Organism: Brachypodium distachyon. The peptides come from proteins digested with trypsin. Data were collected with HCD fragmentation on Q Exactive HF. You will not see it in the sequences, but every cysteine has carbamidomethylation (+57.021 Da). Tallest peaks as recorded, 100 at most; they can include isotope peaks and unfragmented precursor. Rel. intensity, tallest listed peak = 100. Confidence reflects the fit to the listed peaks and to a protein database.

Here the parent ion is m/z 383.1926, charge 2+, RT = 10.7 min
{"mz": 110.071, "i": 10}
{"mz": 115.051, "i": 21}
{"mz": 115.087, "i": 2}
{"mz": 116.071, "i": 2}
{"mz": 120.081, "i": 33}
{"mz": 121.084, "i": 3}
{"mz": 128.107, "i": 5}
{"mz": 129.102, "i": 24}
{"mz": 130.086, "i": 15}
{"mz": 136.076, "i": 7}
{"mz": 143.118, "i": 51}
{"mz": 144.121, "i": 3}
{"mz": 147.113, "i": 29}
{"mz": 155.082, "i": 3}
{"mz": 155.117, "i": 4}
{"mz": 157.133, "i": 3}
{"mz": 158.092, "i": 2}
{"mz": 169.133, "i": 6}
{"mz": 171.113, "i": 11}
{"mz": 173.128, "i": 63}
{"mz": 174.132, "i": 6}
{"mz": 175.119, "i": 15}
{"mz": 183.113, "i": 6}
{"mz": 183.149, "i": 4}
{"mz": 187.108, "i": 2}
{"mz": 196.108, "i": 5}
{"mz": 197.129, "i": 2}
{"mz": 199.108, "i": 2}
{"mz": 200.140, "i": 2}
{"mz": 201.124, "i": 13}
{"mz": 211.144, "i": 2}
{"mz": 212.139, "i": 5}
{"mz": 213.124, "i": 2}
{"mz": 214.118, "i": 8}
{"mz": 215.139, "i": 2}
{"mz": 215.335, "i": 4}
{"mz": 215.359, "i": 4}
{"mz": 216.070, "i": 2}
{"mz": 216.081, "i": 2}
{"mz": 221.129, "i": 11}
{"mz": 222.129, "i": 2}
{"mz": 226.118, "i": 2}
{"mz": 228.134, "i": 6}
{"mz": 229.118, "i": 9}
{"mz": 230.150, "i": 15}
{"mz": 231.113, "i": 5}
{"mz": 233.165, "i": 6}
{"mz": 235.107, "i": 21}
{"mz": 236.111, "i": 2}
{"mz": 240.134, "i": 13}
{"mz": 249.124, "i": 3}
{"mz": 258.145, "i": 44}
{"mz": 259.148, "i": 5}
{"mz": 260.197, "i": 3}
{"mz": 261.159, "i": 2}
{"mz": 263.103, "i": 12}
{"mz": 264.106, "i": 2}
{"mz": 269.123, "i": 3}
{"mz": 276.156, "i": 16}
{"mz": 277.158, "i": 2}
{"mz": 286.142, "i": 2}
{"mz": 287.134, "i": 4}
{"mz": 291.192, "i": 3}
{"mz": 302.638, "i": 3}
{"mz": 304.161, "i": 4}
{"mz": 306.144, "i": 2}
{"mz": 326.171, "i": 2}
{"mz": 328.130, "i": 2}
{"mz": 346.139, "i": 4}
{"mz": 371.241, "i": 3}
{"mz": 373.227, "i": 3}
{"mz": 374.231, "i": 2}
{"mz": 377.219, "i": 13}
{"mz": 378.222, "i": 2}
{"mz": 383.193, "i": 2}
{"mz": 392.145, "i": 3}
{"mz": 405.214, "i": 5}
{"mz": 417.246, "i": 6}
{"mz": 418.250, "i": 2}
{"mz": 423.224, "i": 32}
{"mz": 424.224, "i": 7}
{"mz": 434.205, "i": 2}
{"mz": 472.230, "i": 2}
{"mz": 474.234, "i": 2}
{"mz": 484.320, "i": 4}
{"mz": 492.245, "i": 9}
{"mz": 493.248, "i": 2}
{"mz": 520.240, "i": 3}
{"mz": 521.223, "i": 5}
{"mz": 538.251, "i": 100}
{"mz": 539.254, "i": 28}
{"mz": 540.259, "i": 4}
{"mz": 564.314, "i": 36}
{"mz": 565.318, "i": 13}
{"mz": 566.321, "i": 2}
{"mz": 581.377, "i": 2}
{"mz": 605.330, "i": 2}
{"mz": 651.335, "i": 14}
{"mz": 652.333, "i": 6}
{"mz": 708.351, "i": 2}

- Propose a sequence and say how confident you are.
    GGLDFT[Formyl]K (confidence 90%)

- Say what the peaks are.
  - 115.05: b2
- 120.08: Imm-F
- 121.08: Imm-F 13C
- 129.10: y1-H2O
- 130.09: y1-NH3
- 147.11: y1
- 200.14: a3
- 228.13: b3
- 258.15: y2-H2O
- 259.15: y2-H2O 13C
- 276.16: y2
- 277.16: y2 13C
- 286.14: internal-GLD
- 326.17: y5++
- 383.19: parent++
- 392.15: internal-DFT[Formyl]
- 405.21: y3-H2O
- 423.22: y3
- 424.22: y3 13C
- 520.24: y4-H2O
- 521.22: y4-NH3
- 538.25: y4
- 539.25: y4 13C
- 540.26: y4 13C2
- 651.34: y5
- 652.33: y5 13C
- 708.35: y6